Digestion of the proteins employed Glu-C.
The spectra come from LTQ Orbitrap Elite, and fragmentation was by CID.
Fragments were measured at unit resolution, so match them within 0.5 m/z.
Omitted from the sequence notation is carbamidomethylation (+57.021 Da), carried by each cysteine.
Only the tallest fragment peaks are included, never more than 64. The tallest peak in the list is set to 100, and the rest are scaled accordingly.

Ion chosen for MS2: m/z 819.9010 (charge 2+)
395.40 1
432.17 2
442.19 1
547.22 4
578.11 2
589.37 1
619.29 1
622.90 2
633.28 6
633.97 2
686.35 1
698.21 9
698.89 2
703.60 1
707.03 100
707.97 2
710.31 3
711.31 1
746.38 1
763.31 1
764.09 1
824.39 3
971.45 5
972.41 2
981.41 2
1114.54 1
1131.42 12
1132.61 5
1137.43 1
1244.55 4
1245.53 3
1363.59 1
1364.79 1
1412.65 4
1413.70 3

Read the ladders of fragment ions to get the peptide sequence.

The uncharged mass of the precursor at m/z 819.9010 (2+) is 1637.787 Da.

y-ion series, C-terminus onward, starting at 19.018 (water plus a proton):
y(n) 432.17: +413.15 = a gap that this step does not resolve
y(n) 547.22: +115.05 = D
y(n) 710.31: +163.09 = Y
y(n) 824.39: +114.08 = N
y(n) 971.45: +147.06 = F
y(n) 1131.42: +159.97 = C(+57.02)
y(n) 1244.55: +113.13 = L/I
y(n) 1412.65: +168.10 = maybe A + P; order not shown
Gap between the last y ion and the whole peptide (MH+): 226.14 = maybe E + P, or L/I + L/I; order not shown

Putting the steps together: (226.14 Da)(168.10 Da)LCFNYD(413.15 Da). This is not a full sequence. L = Leu or Ile.

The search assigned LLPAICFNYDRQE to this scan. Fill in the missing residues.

LL weighs 226.168, for the gap of 226.14.
PA weighs 168.090, for the gap of 168.10.
RQE weighs 413.202, for the gap of 413.15.
Whole peptide: calculated 1637.787 Da, measured 1637.787.

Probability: 0.99
Ions assigned:
y_3 432.17
y_4 547.22
y_11-18(2+) or y_11-17(2+) 698.21
y_11(2+) 707.03
y_5 710.31
y_5 iso1 711.31
y_6 824.39
y_7 971.45
y_7 iso1 972.41
y_8 1131.42
y_8 iso1 1132.61
y_9 1244.55
y_9 iso1 1245.53
y_11 1412.65
y_11 iso1 1413.70